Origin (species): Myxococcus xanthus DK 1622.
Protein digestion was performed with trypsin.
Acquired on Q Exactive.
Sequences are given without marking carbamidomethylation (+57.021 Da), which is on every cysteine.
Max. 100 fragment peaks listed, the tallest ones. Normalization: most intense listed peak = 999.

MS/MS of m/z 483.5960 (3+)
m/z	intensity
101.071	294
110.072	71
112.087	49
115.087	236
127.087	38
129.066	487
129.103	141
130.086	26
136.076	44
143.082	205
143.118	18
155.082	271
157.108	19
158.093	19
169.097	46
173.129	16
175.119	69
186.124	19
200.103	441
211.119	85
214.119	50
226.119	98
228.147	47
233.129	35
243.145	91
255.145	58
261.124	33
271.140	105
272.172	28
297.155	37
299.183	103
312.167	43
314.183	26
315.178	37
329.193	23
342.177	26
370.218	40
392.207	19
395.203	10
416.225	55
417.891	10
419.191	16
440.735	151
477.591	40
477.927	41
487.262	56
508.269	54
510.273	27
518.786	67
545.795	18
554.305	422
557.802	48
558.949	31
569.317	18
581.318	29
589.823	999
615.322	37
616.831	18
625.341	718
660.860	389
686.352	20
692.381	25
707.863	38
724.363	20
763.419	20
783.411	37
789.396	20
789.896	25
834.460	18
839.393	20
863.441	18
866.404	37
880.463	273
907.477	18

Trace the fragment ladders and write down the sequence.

Neutral mass 1447.766 Da (precursor m/z 483.5960, 3+).

y series, read from the C-terminus, starting from water plus a proton (19.018):
y1 175.119: +156.101 = R
y2 272.172: +97.053 = P
y3 329.193: +57.021 = G
y4 416.225: +87.032 = S
y5 487.262: +71.037 = A
y6 615.322: +128.060 = Q
y7 686.352: +71.030 = A
y8 783.411: +97.059 = P
y9 880.463: +97.052 = P
MH+ minus the last y ion: 568.31 = a stretch of undetermined residues

The b-ion series, read from the N-terminus, with a start of 1.007 (one proton):
b? 129.066: +128.059 = a mass that would fit Q, or A + G
b? 200.103: +71.037 = A
b? 271.140: +71.037 = A
b? 342.177: +71.037 = A
b? 569.317: +227.140 = a mass that would fit A + R, or L/I + N, or Q + V
b? 763.419: +194.102 = tentatively P + P
b? 834.460: +71.041 = A

What the steps support is <gap 128.059>AAA<gap 227.140>PPAQASGPR; they leave the rest open.

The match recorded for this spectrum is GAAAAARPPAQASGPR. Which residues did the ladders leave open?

Gap 128.059 -> GA (128.059)
Gap 227.140 -> AR (227.138)
The whole peptide comes to 1447.764 Da, against 1447.766 measured.

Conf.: confident
Fragment annotation:
101.07: a2
112.09: R-NH3 immonium
115.09: int(AA-CO)
127.09: int(GP-CO)
129.07: b2
143.08: int(AA)
155.08: int(GP)
157.11: y1-H2O
158.09: y1-NH3
169.10: int(PA)
175.12: y1
200.10: b3
214.12: int(AAA)
228.15: int(AR)
243.15: a4
255.15: y2-NH3
271.14: b4
272.17: y2
297.16: int(PAQ)
299.18: int(AAR)
312.17: y3-NH3
314.18: a5
329.19: y3
342.18: b5
370.22: int(AAAR)
392.21: y8^2
395.20: b6-H2O
416.23: y4
440.74: y9^2
477.59: parent-H2O^3
477.93: parent-H2O^3+i
487.26: y5
510.27: y10-NH3^2
518.79: y10^2
545.80: y11-NH3^2
554.31: y11^2
569.32: b7
589.82: y12^2
615.32: y6
616.83: y13-NH3^2
625.34: y13^2
660.86: y14^2
686.35: y7
763.42: b9
783.41: y8
834.46: b10
863.44: y9-NH3
880.46: y9